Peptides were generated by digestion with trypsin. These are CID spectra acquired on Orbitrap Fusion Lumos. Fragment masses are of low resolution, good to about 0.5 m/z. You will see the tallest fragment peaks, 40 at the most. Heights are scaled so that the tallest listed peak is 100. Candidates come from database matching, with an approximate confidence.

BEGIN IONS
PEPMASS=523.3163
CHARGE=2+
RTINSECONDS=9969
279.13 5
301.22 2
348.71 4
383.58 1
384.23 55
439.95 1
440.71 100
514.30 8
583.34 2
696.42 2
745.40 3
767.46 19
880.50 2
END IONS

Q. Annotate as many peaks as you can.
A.
279.13 y2
301.22 b1
514.30 precursor-H2O++
583.34 b4
696.42 b5
745.40 y7
767.46 b6
880.50 b7

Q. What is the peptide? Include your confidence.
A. (+229.16)-APGQLALF
Assignment confidence: 99%